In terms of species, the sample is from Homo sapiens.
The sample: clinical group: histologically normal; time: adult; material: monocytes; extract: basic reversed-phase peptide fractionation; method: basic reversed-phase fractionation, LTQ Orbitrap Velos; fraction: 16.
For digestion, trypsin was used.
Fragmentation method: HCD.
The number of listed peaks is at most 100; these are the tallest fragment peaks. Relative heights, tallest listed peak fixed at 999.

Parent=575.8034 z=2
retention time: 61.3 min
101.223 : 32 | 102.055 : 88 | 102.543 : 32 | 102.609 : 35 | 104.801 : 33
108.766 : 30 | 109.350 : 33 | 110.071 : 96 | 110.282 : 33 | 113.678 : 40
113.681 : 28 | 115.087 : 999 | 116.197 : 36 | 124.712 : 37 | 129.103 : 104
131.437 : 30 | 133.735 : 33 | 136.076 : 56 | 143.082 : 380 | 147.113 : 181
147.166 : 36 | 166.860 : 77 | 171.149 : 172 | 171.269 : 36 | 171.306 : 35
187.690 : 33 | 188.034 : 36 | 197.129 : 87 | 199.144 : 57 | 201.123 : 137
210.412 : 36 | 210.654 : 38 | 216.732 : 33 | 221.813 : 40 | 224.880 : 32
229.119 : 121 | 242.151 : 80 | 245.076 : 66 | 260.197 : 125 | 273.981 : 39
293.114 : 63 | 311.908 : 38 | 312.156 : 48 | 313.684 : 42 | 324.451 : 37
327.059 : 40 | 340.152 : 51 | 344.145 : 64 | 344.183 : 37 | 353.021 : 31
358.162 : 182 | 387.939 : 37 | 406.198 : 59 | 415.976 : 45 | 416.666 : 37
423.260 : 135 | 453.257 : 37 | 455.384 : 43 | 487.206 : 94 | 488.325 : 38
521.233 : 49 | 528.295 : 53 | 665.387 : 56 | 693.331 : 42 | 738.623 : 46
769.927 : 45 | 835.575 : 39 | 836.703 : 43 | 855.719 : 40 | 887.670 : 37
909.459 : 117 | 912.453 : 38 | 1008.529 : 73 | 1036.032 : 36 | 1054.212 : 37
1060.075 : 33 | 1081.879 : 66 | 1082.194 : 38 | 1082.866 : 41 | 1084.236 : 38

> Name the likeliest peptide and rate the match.
- [Carbamyl]-VVEDIEYLK (confidence 99%)

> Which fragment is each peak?
y1 (147.113) | y2 (260.197) | y3 (423.260) | y5 (665.387) | y7 (909.459) | y8 (1008.529) | b1 (143.082) | b2 (242.151) | y1-18 (129.103) | a1 (115.087) | int EDI-18 (340.152) | int VED (344.145) | int EDI (358.162) | int IEY (406.198) | int EDIE (487.206) | immonium E (102.055) | immonium Y (136.076)